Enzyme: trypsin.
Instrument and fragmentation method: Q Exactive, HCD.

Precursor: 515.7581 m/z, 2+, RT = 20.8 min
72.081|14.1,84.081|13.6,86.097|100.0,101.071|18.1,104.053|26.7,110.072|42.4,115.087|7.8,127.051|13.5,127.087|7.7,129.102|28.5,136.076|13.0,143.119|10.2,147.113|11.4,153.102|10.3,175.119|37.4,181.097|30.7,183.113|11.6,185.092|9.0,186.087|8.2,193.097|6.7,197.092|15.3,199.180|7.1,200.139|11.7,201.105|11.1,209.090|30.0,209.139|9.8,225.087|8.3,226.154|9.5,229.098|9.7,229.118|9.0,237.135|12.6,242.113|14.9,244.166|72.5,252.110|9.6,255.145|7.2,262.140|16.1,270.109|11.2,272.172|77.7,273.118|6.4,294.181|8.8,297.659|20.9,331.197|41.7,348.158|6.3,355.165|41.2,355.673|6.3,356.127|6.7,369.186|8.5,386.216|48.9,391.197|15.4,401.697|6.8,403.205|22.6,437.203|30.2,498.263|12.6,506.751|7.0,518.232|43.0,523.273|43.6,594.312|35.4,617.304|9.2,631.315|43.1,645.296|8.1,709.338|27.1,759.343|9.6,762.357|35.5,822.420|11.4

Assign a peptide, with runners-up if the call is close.
(pyro)-QPLDAHNPR
Estimated probability: 99%

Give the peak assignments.
86.097  Imm-L/I
101.071  Imm-Q
110.072  Imm-H
175.119  y1
181.097  a2
209.090  b2
229.118  internal-LD
252.110  internal-HN
255.145  y2-NH3
262.140  y4++
272.172  y2
294.181  a3
297.659  y5++
369.186  y3-NH3
386.216  y3
403.205  y7-NH3++
437.203  b4
506.751  precursor-H2O++
523.273  y4
594.312  y5
617.304  a6
645.296  b6
709.338  y6
759.343  b7
822.420  y7

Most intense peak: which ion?
Ion: Imm-L/I. m/z: 86.097. Corresponds to the immonium ion of leucine or isoleucine.

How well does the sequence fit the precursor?
Taking 515.7569 as the calculated m/z, the error equals +2.4 ppm.